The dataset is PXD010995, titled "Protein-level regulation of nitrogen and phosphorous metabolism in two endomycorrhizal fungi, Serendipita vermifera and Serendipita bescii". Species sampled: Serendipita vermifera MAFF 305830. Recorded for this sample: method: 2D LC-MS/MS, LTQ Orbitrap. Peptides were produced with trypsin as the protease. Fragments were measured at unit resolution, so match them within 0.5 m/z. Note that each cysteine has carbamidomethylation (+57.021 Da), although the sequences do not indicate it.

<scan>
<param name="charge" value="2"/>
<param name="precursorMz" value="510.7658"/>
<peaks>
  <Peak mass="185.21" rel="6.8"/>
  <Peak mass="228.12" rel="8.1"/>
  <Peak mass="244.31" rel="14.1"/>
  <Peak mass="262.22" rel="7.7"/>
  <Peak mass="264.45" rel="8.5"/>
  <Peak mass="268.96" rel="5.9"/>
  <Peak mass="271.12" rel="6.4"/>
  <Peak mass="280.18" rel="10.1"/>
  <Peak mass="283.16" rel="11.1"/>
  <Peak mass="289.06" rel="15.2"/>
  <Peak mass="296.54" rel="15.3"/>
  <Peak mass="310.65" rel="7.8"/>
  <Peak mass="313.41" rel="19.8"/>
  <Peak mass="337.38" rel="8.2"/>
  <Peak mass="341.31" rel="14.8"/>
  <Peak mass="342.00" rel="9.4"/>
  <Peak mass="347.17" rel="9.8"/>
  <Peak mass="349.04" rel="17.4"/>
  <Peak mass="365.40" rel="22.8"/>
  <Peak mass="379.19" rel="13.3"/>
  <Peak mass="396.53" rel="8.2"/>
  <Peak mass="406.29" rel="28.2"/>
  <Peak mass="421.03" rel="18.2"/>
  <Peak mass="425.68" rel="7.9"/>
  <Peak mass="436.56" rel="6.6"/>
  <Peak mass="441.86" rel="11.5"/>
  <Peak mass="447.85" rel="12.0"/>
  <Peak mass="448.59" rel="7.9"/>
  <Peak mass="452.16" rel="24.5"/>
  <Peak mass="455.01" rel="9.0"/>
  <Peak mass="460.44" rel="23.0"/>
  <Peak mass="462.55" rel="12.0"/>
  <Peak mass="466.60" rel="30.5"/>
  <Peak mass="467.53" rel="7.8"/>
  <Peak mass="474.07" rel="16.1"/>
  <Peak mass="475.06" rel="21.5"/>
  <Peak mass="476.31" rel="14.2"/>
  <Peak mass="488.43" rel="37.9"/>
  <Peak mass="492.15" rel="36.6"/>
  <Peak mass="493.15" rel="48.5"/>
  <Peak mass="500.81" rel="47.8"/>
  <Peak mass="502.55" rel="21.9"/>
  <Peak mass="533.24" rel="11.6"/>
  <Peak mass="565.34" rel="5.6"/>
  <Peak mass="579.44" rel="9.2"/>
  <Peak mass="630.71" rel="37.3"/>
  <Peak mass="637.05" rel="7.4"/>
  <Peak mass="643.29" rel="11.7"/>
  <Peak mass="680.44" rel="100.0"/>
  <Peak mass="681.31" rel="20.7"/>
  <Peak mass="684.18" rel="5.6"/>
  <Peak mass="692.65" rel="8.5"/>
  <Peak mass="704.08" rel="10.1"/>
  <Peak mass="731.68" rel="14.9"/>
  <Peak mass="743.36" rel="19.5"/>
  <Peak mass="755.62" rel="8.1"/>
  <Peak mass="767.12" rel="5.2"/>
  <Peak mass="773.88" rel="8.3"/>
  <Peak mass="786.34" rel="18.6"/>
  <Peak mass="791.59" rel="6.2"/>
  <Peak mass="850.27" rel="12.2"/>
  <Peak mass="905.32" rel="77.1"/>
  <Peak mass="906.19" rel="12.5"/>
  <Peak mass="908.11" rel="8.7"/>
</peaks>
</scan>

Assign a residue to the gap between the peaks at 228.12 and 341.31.
Delta = 113.19; match: leucine or isoleucine (L/I) (residue mass 113.08).

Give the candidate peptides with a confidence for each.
{"IGGLFECKP": "strong"}

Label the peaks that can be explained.
b3 228.12 | y2 244.31 | b4 341.31 | y7^2 425.68 | b5 488.43 | y4 533.24 | y5 680.44 | y5 13C 681.31 | b8 905.32 | b8 13C 906.19

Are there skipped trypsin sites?
It has none.

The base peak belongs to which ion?
m/z 680.44 is due to y5, that is, the last 5 residues (FECKP), charge 1+.

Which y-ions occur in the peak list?
y2, y4, y5 and y7.